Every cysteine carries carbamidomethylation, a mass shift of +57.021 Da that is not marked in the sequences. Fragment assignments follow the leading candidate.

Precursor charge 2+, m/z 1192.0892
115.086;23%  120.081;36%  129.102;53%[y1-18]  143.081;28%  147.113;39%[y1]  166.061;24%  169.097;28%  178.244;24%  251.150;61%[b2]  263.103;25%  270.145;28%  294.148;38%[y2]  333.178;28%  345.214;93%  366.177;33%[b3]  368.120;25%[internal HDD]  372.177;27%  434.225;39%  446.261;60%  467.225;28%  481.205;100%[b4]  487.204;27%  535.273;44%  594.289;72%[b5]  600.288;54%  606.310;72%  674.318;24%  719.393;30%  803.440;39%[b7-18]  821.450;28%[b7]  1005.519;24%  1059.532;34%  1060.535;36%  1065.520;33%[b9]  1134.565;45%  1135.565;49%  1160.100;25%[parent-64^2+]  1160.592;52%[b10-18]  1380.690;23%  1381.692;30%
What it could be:
1. IHDDIKVEDIQNQVEEALM[Oxidation]K	highly likely
Formula: C101H167N27O37S; Precursor error: -4.1 ppm; Share of listed intensity explained: 38%; Bond coverage: 8 of 19; Observed mass: 2382.164 Da; Residues the ladder does not order: I1-H2, K6-V7, E8-D9, I10-L18

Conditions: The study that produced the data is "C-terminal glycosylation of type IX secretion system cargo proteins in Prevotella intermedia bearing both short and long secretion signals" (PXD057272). This one is from Prevotella intermedia ATCC 25611 = DSM 20706. The study characterises C-terminal glycosylation and signal cleavage of type IX secretion system cargo proteins in Prevotella intermedia, which carry short or long C-terminal signal domains. Membrane and outer membrane vesicle fractions were partially deglycosylated, separated by SDS-PAGE into gel segments and analysed by LC-MS/MS; culture fluid proteins below 10 kDa were analysed to locate cleavage sites. Enzyme: trypsin. Recorded on Orbitrap Fusion Lumos.